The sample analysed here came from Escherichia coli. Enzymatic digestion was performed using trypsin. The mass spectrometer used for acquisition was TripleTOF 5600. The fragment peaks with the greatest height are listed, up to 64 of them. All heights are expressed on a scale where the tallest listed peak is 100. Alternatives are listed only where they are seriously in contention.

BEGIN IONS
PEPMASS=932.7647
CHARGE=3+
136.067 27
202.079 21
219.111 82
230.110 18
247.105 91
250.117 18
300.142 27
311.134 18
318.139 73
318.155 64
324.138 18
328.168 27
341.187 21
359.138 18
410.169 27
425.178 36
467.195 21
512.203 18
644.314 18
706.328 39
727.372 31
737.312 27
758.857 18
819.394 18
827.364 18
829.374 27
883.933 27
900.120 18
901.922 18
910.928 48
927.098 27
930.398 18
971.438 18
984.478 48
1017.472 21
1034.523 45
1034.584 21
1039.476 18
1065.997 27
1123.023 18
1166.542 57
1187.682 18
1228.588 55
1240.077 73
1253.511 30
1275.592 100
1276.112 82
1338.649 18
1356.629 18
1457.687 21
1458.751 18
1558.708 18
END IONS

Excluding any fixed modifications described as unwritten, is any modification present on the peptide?
Yes: oxidation on M1 and carbamidomethylation on C21.

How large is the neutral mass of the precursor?
The calculation (m/z − 1.00728) × 3 returns 2795.272 Da.

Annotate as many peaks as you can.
{"706.328": "y6", "1034.523": "y9 +SQI", "1228.588": "y11 +GH", "1356.629": "y12 +Q", "1457.687": "y13 +T", "1558.708": "y14 +T", "910.928": "y16^2 +FD", "984.478": "y17^2 +F", "1065.997": "y18^2 +Y", "1123.023": "y19^2 +N", "1166.542": "y20^2 +S", "1240.077": "y21^2 +F", "1275.592": "y22^2 +A", "318.155": "b3 +M[+15.9949]VA", "829.374": "b7", "1017.472": "y9-NH3", "1338.649": "y12-H2O", "901.922": "y16-H2O^2", "300.142": "b3-H2O", "1253.511": "b22-NH3^2", "927.098": "precursor-NH3^3"}

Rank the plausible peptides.
M[+15.9949]VAFSNYFFDTTQGHSQINGC[+57.0215]TVR, very high

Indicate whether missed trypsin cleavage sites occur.
No missed cleavages.

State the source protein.
Tryptophanase (tnaA, Q8XB34), residues 128 to 151.

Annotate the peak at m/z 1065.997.
For m/z 1065.997, the assignment is y18^2: the last 18 residues (YFFDTTQGHSQINGCTVR), charge 2+.

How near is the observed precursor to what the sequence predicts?
theoretical_mz=932.7550; error=+10.4 ppm.